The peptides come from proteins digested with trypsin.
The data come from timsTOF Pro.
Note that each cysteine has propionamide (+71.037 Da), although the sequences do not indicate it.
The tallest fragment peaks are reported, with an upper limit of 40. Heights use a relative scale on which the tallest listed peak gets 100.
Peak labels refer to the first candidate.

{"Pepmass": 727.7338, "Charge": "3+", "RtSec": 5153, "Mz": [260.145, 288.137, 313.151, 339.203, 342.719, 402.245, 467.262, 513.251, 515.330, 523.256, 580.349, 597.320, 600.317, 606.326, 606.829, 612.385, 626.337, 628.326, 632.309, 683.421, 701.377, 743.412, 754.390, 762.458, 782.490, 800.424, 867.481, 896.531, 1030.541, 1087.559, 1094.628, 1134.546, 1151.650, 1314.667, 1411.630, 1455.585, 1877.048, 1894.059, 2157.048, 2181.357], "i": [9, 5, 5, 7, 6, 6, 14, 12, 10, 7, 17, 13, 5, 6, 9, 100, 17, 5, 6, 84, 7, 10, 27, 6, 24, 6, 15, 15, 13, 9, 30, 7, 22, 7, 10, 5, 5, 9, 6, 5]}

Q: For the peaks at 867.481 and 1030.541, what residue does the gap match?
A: The residue matching the gap of 163.060 is tyrosine (Y), residue mass 163.063.

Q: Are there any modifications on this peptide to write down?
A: None.

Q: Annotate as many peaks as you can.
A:
y3 +INR	402.245
y4 +I	515.330
y5 +P	612.385
y6 +A	683.421
y7 +V	782.490
y8 +N	896.531
y10 +PT	1094.628
y11 +G	1151.650
y17	1894.059
b2 +CL	288.137
b4 +PQ	513.251
b5 +I	626.337
b6 +Q	754.390
b7 +L	867.481
b8 +Y	1030.541
b9 +G	1087.559
y17-NH3	1877.048
a2	260.145
int. PTN	313.151
int. LPQ	339.203
int. PQIQ	467.262
int. PQIQL	580.349
int. PQIQLY	743.412

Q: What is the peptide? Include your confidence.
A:
#1 CLPQIQLYGPTNVAPIINR: 99%